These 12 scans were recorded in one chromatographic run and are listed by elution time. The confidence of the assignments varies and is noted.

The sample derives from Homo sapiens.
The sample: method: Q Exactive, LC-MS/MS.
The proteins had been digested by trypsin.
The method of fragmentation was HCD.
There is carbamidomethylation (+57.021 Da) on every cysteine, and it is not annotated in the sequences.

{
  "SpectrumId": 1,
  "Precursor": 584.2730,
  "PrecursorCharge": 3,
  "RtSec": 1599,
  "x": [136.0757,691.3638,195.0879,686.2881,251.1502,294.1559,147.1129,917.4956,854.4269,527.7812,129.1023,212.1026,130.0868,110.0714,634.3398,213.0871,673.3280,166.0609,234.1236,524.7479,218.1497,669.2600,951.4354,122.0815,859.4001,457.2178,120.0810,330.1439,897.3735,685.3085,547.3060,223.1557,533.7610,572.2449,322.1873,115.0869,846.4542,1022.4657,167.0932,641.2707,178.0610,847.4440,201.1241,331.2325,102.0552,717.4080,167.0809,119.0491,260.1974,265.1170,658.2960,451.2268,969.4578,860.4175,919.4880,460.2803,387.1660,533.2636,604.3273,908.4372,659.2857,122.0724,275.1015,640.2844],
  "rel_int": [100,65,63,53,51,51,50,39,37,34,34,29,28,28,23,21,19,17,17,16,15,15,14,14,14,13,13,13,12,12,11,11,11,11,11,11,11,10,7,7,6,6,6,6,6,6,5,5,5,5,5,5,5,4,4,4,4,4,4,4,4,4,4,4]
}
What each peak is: 147.11 = y1 +K | 218.15 = y2 +A | 331.23 = y3 +L | 460.28 = y4 +E | 547.31 = y5 +S | 634.34 = y6 +S | 691.36 = y7 +G | 854.43 = y8 +Y | 533.26 = y10^2 +PN | 195.09 = b2 +GH | 294.16 = b3 +V | 457.22 = b4 +Y | 572.24 = b5 +N[Deamidated] | 686.29 = b6 +N | 897.37 = b8 +PN | 129.10 = y1-H2O | 130.09 = y1-NH3 | 201.12 = y2-NH3 | 951.44 = y9-NH3 | 524.75 = y10-NH3^2 | 669.26 = b6-NH3 | 167.09 = a2 | 658.30 = a6 | 212.10 = internal-NP | 102.06 = imm E | 110.07 = imm H | 136.08 = imm Y
Best match: GHVYN[Deamidated]NPNYGSSELAK 90%; GHVYNN[Deamidated]PNYGSSELAK 10%
Positional isomers that this scan does not fully resolve.
PTMs: deamidation on N5
Calculated monoisotopic mass: 1749.7958 Da
Precursor error: +0.8 ppm
Share of listed intensity explained: 63%
From protein: Arylacetamide deacetylase (AADAC, P22760)
Residues whose order the peaks leave open: G1-H2, P7-N8

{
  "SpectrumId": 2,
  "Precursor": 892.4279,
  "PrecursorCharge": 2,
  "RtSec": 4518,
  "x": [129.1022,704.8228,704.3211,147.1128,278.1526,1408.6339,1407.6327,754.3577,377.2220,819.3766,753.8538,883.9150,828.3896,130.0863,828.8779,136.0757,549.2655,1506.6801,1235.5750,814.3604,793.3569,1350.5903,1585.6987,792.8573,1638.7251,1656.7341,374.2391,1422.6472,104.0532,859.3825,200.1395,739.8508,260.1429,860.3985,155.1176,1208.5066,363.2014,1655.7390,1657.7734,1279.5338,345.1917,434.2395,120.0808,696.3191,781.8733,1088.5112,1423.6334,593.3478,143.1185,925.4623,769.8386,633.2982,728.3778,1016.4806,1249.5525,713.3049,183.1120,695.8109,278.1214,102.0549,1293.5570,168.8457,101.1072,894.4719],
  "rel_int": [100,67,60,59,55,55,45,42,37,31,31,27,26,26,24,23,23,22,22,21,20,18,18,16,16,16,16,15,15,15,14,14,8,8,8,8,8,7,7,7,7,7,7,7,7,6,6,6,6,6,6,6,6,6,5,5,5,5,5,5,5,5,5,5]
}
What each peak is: 147.11 = y1 +K | 278.15 = y2 +M | 377.22 = y3 +V | 925.46 = y7 | 1088.51 = y8 +Y | 1235.58 = y9 +F | 1350.59 = y10 +D | 792.86 = y12^2 +YA | 1655.74 = y13 +A | 828.39 = y13^2 | 200.14 = b2 +KA | 363.20 = b3 +Y | 434.24 = b4 +A | 549.27 = b5 +D | 859.38 = b7 +FY | 1407.63 = b11 | 704.32 = b11^2 | 1506.68 = b12 +V | 753.85 = b12^2 | 819.38 = b13^2 +M | 129.10 = y1-H2O | 130.09 = y1-NH3 | 260.14 = y2-H2O | 1638.73 = y13-NH3 | 183.11 = b2-NH3 | 345.19 = b3-H2O | 695.81 = b11-NH3^2 | 101.11 = a1 | 883.92 = precursor-NH3^2 | 104.05 = imm M | 120.08 = imm F | 136.08 = imm Y | 696.32 = b11-NH3^2+i | 704.82 = b11^2+i | 754.36 = b12^2+i | 793.36 = y12^2+i | 1408.63 = b11+i
Best match: KAYADFYRNYDVMK 99%
PTMs: none
Calculated monoisotopic mass: 1782.8399 Da
Precursor error: +0.7 ppm
Share of listed intensity explained: 79%
From protein: Cytochrome c oxidase subunit 6C (COX6C, P09669)
Residues whose order the peaks leave open: R8-D11

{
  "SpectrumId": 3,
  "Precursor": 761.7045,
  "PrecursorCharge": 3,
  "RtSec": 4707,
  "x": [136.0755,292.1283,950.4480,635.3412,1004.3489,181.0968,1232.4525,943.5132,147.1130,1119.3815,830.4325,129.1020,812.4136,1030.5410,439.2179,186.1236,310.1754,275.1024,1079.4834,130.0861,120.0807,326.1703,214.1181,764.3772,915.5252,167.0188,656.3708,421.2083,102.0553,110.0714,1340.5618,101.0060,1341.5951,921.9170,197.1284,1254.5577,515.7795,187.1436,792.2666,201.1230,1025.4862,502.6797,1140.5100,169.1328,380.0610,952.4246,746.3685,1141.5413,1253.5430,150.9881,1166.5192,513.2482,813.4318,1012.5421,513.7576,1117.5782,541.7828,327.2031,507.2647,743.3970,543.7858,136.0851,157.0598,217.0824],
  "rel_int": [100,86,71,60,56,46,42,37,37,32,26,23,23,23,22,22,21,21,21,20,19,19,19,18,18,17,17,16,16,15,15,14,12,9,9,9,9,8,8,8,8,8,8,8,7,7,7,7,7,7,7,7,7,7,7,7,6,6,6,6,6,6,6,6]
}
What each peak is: 147.11 = y1 +K | 310.18 = y2 +Y | 439.22 = y3 +E | 635.34 = y5 +PV | 764.38 = y6 +E | 950.45 = y8 +GE | 1079.48 = y9 +E | 1166.52 = y10 +S | 1253.54 = y11 +S | 1340.56 = y12 +S | 656.37 = b6 | 743.40 = b7 +S | 830.43 = b8 +S | 943.51 = b9 +L | 1030.54 = b10 +S | 515.78 = b10^2 | 1117.58 = b11 +S | 129.10 = y1-H2O | 130.09 = y1-NH3 | 421.21 = y3-H2O | 746.37 = y6-H2O | 812.41 = b8-H2O | 1012.54 = b10-H2O | 507.26 = b10-NH3^2 | 915.53 = a9 | 169.13 = internal-PV-CO | 197.13 = internal-PV | 201.12 = internal-SL | 217.08 = internal-ES | 326.17 = internal-EPV | 102.06 = imm E | 136.08 = imm Y
Best match: GSRLLESSLSSSEGEEPVEYK 99%
PTMs: none
Calculated monoisotopic mass: 2282.0914 Da
Precursor error: +0.1 ppm
Share of listed intensity explained: 56%
From protein: Integrin alpha-5 (ITGA5, P08648)
Residues whose order the peaks leave open: G1-E6, G14-E15, P17-V18

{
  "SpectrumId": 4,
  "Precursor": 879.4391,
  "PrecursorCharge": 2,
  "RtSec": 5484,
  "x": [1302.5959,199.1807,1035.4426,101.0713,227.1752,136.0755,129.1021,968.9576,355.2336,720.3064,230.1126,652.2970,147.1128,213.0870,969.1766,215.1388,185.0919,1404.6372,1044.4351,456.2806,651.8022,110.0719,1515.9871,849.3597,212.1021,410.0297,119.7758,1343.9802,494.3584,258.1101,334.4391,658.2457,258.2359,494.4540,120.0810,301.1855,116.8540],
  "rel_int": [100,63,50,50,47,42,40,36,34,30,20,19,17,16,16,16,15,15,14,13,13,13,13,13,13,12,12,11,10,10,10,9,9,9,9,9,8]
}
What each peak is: 147.11 = y1 +K | 849.36 = y7 | 1035.44 = y8 +W | 1302.60 = y11 +PGL | 651.80 = y11^2 | 227.18 = b2 +II | 355.23 = b3 +Q | 456.28 = b4 +T | 129.10 = y1-H2O | 199.18 = a2 | 212.10 = internal-QT-H2O | 230.11 = internal-QT | 101.07 = imm Q
Best match: IIQTPGLWESENQN[Deamidated]K 55%; IIQTPGLWESEN[Deamidated]QNK 25%; IIQTPGLWESENQ[Deamidated]NK 15%
Positional isomers that this scan does not fully resolve.
From protein: Ras-related protein Rab-18 (RAB18, Q9NP72)

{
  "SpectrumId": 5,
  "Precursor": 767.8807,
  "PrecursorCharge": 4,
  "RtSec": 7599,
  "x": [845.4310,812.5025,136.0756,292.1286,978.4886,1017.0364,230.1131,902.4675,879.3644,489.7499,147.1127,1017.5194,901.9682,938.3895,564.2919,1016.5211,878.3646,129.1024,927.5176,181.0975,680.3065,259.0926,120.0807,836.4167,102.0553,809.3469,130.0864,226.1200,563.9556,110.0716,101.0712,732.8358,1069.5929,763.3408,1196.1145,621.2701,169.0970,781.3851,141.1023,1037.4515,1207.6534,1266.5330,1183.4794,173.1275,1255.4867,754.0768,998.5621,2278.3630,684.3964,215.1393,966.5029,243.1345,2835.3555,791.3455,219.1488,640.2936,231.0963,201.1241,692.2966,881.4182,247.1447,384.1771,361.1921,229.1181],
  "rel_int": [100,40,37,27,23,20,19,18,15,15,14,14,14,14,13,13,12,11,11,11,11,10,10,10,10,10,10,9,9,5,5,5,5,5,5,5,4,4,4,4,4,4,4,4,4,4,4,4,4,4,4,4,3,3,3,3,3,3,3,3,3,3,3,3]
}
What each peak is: 147.11 = y1 +K | 812.50 = y7 | 927.52 = y8 +N[Deamidated] | 998.56 = y9 +A | 1069.59 = y10 +A | 845.43 = y15^2 | 563.96 = y15^3 | 901.97 = y16^2 +I | 1016.52 = y18^2 +TQ | 292.13 = b2 +YQ | 680.31 = b6 | 809.35 = b7 +E | 938.39 = b8 +E | 1037.45 = b9 +V | 129.10 = y1-H2O | 130.09 = y1-NH3 | 836.42 = y15-H2O^2 | 791.35 = b7-H2O | 173.13 = internal-VT-CO | 201.12 = internal-VT | 215.14 = internal-EL-CO | 226.12 = internal-PQ | 229.12 = internal-VE | 230.11 = internal-TQ | 231.10 = internal-EE-CO | 243.13 = internal-EL | 259.09 = internal-EE | 692.30 = internal-PQEEHA | 101.07 = imm Q | 102.06 = imm E | 110.07 = imm H | 136.08 = imm Y | 564.29 = y15^3+i | 902.47 = y16^2+i
Best match: YQMTGVEEVTQIPQEEHAAN[Deamidated]GPELLRK 90%
PTMs: deamidation on N20
Calculated monoisotopic mass: 3067.4921 Da
Precursor error: +0.5 ppm
Share of listed intensity explained: 69%
From protein: Disintegrin and metalloproteinase domain-containing protein 10 (ADAM10, O14672)
Residues whose order the peaks leave open: Y1-Q2, M3-V6, T10-Q11, P13-H17, G21-R26

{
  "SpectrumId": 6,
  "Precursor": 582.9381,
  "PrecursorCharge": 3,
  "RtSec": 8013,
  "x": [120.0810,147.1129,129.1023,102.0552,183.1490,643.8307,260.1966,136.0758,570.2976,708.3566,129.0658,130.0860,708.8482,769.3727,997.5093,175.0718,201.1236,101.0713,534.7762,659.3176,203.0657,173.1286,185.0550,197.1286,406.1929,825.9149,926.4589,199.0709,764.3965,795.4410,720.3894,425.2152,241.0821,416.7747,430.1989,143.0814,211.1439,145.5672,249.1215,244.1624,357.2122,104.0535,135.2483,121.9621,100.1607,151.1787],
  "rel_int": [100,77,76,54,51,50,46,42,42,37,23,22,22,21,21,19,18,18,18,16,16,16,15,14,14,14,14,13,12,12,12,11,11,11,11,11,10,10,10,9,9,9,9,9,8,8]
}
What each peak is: 147.11 = y1 +K | 260.20 = y2 +L | 795.44 = y6 | 997.51 = y8 +AM | 534.78 = y9^2 +A | 570.30 = y10^2 +A | 643.83 = y11^2 +F | 708.36 = y12^2 +E | 203.07 = b2 +N[Deamidated]S | 129.10 = y1-H2O | 130.09 = y1-NH3 | 185.06 = b2-H2O | 175.07 = a2 | 143.08 = internal-AA | 102.06 = imm E | 104.05 = imm M | 120.08 = imm F | 136.08 = imm Y
Best match: N[Deamidated]SEEFAAAMSRYELK 99%
PTMs: deamidation on N1
Calculated monoisotopic mass: 1745.7931 Da
Precursor error: -0.3 ppm
Share of listed intensity explained: 62%
From protein: Apolipoprotein B-100 (APOB, P04114)
Residues whose order the peaks leave open: N1-S2, A8-M9, S10-E13

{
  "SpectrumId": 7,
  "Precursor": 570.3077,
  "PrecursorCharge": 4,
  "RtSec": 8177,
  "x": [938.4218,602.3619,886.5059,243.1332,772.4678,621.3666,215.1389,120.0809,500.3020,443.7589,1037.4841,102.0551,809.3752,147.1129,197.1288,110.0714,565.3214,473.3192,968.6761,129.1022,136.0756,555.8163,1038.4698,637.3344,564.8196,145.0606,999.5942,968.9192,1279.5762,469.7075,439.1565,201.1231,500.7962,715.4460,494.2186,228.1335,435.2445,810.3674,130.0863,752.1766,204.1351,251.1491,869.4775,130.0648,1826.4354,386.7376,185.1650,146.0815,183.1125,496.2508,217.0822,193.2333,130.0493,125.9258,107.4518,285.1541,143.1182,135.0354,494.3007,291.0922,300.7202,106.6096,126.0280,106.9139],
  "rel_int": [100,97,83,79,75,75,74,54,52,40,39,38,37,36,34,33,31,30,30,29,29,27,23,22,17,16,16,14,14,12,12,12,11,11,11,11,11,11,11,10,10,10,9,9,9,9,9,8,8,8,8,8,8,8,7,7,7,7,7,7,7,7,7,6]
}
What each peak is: 147.11 = y1 +K | 204.14 = y2 +G | 473.32 = y4 +IR | 602.36 = y5 +E | 715.45 = y6 +I | 772.47 = y7 +G | 386.74 = y7^2 | 886.51 = y8 +N | 443.76 = y8^2 | 999.59 = y9 +I | 500.30 = y9^2 | 564.82 = y10^2 +E | 621.37 = y11^2 +L | 145.06 = b2 +SG | 637.33 = b6 | 809.38 = b8 +GD | 938.42 = b9 +E | 1037.48 = b10 +V | 129.10 = y1-H2O | 130.09 = y1-NH3 | 869.48 = y8-NH3 | 435.24 = y8-NH3^2 | 555.82 = y10-H2O^2 | 215.14 = internal-LE-CO | 228.13 = internal-IN | 243.13 = internal-LE | 251.15 = internal-LH | 285.15 = internal-ING | 439.16 = internal-HEGD | 102.06 = imm E | 110.07 = imm H
Best match: SGLLHEGDEVLEINGIEIRGK 99%
PTMs: none
Calculated monoisotopic mass: 2277.1965 Da
Precursor error: +2.3 ppm
Share of listed intensity explained: 72%
From protein: Protein PALS1 (PALS1, Q8N3R9)
Residues whose order the peaks leave open: S1-G2, L3-E6, G7-D8, I18-R19

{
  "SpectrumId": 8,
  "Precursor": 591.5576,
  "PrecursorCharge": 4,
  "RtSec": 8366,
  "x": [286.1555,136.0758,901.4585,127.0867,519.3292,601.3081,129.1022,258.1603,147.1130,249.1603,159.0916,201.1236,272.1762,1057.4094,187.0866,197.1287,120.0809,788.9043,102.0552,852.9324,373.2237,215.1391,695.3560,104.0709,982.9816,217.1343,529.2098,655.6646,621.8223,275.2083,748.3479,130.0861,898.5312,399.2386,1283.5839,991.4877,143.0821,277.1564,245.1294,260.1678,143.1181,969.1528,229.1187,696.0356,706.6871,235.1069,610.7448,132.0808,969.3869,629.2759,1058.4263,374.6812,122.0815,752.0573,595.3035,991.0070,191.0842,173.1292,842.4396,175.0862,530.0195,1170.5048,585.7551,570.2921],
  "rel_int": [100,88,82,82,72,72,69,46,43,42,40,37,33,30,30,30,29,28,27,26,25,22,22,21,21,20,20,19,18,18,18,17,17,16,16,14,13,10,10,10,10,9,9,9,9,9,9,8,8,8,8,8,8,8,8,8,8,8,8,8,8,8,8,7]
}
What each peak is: 147.11 = y1 +K | 275.21 = y2 +K | 519.33 = y4 +PF | 260.17 = y4^2 | 852.93 = y15^2 | 901.46 = y16^2 +P | 601.31 = y16^3 | 982.98 = y17^2 +Y | 655.66 = y17^3 | 286.16 = b2 +VW | 399.24 = b3 +I | 129.10 = y1-H2O | 130.09 = y1-NH3 | 258.16 = a2 | 201.12 = internal-DL-CO | 217.13 = internal-PF-CO | 229.12 = internal-DL | 245.13 = internal-PF | 249.16 = internal-IY-CO | 277.16 = internal-IY | 373.22 = internal-PFK | 102.06 = imm E | 120.08 = imm F | 136.08 = imm Y | 159.09 = imm W
Best match: VWIYPEGTRNDN[Deamidated]GDLLPFKK 65%; VWIYPEGTRN[Deamidated]DNGDLLPFKK 25%
Positional isomers that this scan does not fully resolve.
From protein: 1-acyl-sn-glycerol-3-phosphate acyltransferase beta (AGPAT2, O15120)

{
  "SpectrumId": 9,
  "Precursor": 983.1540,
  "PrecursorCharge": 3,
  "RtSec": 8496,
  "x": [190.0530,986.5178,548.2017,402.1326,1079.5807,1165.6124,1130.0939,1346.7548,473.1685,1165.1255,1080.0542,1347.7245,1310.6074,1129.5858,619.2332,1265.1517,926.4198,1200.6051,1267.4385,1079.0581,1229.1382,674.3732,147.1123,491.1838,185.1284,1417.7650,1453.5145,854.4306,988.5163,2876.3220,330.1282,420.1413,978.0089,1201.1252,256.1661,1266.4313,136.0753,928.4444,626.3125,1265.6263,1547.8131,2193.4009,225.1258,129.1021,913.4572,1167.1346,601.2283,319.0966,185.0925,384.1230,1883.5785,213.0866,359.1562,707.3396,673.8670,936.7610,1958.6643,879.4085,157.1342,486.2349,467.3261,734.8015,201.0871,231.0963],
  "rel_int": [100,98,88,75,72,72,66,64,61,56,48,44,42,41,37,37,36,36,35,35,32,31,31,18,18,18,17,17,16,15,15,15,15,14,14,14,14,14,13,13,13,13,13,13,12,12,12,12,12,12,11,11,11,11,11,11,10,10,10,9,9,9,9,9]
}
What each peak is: 147.11 = y1 +K | 1346.75 = y12 | 673.87 = y12^2 | 1417.77 = y13 +A | 986.52 = y19^2 | 1079.06 = y21^2 +GQ | 1129.59 = y22^2 +T | 1165.13 = y23^2 +A | 1229.14 = y25^2 +GA | 190.05 = b1 +[Acetyl]-M[Oxidation] | 319.10 = b2 +E | 420.14 = b3 +T | 491.18 = b4 +A | 548.20 = b5 +G | 619.23 = b6 +A | 129.10 = y1-H2O | 978.01 = y19-NH3^2 | 402.13 = b3-H2O | 473.17 = b4-H2O | 601.23 = b6-H2O | 201.09 = internal-EA | 213.09 = internal-ET-H2O | 231.10 = internal-ET | 359.16 = internal-ETAG | 1130.09 = y22^2+i
Best match: [Acetyl]-M[Oxidation]ETAGAATGQPASGLEAPGSTNDRLFLVK 90%
PTMs: acetylation on the N-terminus and oxidation on M1
Calculated monoisotopic mass: 2946.4393 Da
Precursor error: +0.3 ppm
Share of listed intensity explained: 53%
From protein: Transmembrane protein 242 (TMEM242, Q9NWH2)
Residues whose order the peaks leave open: G9-Q10, P11-E16, P18-V28

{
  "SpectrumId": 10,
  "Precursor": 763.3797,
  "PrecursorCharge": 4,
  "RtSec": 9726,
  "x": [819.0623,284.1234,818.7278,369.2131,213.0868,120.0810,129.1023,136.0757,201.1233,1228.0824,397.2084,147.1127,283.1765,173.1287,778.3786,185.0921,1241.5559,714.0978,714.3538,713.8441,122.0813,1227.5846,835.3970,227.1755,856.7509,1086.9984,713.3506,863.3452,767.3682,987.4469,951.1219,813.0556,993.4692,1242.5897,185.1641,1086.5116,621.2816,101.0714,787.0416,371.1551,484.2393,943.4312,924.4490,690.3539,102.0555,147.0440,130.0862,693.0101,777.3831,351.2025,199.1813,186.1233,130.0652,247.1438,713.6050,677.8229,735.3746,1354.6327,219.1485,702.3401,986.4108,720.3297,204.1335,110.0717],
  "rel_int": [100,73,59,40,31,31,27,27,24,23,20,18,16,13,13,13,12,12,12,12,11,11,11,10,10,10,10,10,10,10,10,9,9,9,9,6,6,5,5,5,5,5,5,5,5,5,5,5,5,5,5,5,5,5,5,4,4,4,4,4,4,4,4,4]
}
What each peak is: 147.11 = y1 +K | 204.13 = y2 +G | 690.35 = y7 | 777.38 = y8 +S | 924.45 = y9 +F | 1241.56 = y12 +GME | 621.28 = y12^2 | 1354.63 = y13 +L | 677.82 = y13^2 | 835.40 = y16^2 +DSL | 993.47 = y19^2 +TSQ | 1086.51 = y20^2 +W | 767.37 = y21^3 +K | 1227.58 = y23^2 +PG | 818.73 = y23^3 | 713.35 = y27^4 | 201.12 = b2 +LS | 484.24 = b5 +PDA | 129.10 = y1-H2O | 130.09 = y1-NH3 | 186.12 = y2-H2O | 173.13 = a2 | 283.18 = internal-PGK | 284.12 = internal-PDA | 371.16 = internal-SPDA | 397.21 = internal-PDAI | 101.07 = imm Q | 102.06 = imm E | 120.08 = imm F | 713.61 = y27^4+i | 819.06 = y23^3+i | 1228.08 = y23^2+i
Best match: LSPDAIPGKWTSQDSLLGMEFSGRDASGK 99%
PTMs: none
Calculated monoisotopic mass: 3049.4815 Da
Precursor error: +2.7 ppm
Share of listed intensity explained: 63%
From protein: Fatty acid synthase (FASN, P49327)
Residues whose order the peaks leave open: L1-S2, P3-A5, P7-G8, T11-Q13, D14-L16, G18-E20, G23-S27

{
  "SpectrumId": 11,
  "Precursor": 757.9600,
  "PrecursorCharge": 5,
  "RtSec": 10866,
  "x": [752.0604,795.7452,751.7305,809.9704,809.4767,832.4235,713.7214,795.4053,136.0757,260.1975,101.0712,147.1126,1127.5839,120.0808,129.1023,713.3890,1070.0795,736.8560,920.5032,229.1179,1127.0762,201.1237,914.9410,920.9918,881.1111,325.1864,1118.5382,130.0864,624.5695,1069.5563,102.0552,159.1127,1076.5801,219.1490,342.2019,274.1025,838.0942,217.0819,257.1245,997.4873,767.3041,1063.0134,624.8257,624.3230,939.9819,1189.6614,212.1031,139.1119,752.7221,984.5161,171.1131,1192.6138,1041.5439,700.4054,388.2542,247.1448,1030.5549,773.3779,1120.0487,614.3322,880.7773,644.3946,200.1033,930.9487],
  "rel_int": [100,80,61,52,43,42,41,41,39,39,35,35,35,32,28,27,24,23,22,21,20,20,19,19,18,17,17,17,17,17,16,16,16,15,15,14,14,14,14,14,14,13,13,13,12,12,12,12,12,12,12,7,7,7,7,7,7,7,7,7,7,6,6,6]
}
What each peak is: 147.11 = y1 +K | 260.20 = y2 +L | 920.50 = y15^2 | 984.52 = y16^2 +Q | 1069.56 = y18^2 +GI | 713.39 = y18^3 | 1127.08 = y19^2 +N[Deamidated] | 751.73 = y19^3 | 1192.61 = y20^2 +M | 795.41 = y20^3 | 838.09 = y21^3 +Q | 880.78 = y23^3 +GA | 767.30 = b7 | 129.10 = y1-H2O | 130.09 = y1-NH3 | 614.33 = y5-NH3 | 257.12 = internal-GAQ | 274.10 = internal-SEG | 101.07 = imm Q | 102.06 = imm E | 136.08 = imm Y | 713.72 = y18^3+i | 752.06 = y19^3+i | 795.75 = y20^3+i | 881.11 = y23^3+i | 1127.58 = y19^2+i
Best match: DNQHQGSYSEGAQMN[Deamidated]GIQPEEIGRLREEIEELK 80%; DNQHQGSYSEGAQMNGIQ[Deamidated]PEEIGRLREEIEELK 10%
Positional isomers that this scan does not fully resolve.
From protein: General vesicular transport factor p115 (USO1, O60763)

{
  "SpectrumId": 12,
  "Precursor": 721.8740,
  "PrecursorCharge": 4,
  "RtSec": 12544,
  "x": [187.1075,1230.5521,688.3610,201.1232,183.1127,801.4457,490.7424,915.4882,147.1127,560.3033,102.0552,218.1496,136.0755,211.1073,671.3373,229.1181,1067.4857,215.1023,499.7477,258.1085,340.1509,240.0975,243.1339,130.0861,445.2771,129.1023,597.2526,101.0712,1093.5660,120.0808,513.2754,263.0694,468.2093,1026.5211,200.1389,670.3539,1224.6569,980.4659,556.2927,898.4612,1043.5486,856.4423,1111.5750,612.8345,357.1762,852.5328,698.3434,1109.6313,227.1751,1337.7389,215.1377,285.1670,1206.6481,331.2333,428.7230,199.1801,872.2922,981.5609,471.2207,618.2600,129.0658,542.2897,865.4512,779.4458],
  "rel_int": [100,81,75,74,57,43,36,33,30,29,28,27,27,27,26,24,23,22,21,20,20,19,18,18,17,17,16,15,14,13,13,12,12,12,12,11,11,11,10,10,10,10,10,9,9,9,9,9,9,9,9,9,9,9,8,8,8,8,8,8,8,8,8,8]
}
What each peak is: 147.11 = y1 +K | 218.15 = y2 +A | 331.23 = y3 +L | 445.28 = y4 +N | 560.30 = y5 +D | 688.36 = y6 +Q | 801.45 = y7 +I | 915.49 = y8 +N | 1043.55 = y9 +Q | 229.12 = b2 +EV | 499.75 = b8^2 | 1111.58 = b9 +I | 556.29 = b9^2 | 1224.66 = b10 +L | 612.83 = b10^2 | 1337.74 = b11 +L | 129.10 = y1-H2O | 130.09 = y1-NH3 | 200.14 = y2-H2O | 542.29 = y5-H2O | 670.35 = y6-H2O | 671.34 = y6-NH3 | 898.46 = y8-NH3 | 1026.52 = y9-NH3 | 513.28 = y9-H2O^2 | 211.11 = b2-H2O | 340.15 = b3-H2O | 468.21 = b4-H2O | 597.25 = b5-H2O | 490.74 = b8-H2O^2 | 1093.57 = b9-H2O | 1206.65 = b10-H2O | 102.06 = a1 | 201.12 = a2 | 199.18 = internal-IL-CO | 215.14 = internal-LE-CO | 227.18 = internal-IL | 240.10 = internal-EQ-H2O | 243.13 = internal-LE | 258.11 = internal-EQ | 263.07 = internal-DM[Oxidation] | 285.17 = internal-QR | 357.18 = internal-VEQ | 471.22 = internal-NIQD | 101.07 = imm Q
Best match: EVEQEVQRILLELDM[Oxidation]QNIQDNLAK 99%
PTMs: oxidation on M15
Calculated monoisotopic mass: 2883.4648 Da
Precursor error: +0.7 ppm
Share of listed intensity explained: 67%
From protein: ATP-binding cassette sub-family A member 6 (ABCA6, Q8N139)
Residues whose order the peaks leave open: E1-V2, E3-R8, E12-M15